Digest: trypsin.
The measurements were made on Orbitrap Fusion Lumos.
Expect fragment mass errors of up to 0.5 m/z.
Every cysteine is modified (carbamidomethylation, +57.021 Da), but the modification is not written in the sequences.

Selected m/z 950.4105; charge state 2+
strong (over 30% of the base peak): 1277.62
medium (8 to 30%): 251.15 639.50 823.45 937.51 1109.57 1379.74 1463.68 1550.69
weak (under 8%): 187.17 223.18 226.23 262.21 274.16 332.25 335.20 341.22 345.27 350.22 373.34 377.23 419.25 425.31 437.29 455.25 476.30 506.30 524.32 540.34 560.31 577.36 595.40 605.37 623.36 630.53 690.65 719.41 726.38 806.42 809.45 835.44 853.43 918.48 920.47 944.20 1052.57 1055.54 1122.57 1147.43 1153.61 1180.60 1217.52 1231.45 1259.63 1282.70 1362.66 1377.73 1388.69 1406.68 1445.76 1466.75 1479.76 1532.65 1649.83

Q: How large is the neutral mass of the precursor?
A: Computed: 1898.806 Da. Method: (m/z − 1.00728) × 2.

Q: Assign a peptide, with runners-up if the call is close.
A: SYVSGEPAGDNPWDYSR (99%)

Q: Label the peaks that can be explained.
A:
ion	m/z
a2	223.18
b2	251.15
y2	262.21
b3-H2O	332.25
b3	350.22
y3	425.31
b4	437.29
y4	540.34
b6-H2O	605.37
b6	623.36
y11²⁺	639.50
y5	726.38
y6	823.45
y7-NH3	920.47
y7	937.51
y8	1052.57
y9	1109.57
y10	1180.60
y11-H2O	1259.63
y11	1277.62
y12-H2O	1388.69
y12	1406.68
y13	1463.68
y14-H2O	1532.65
y14	1550.69
y15	1649.83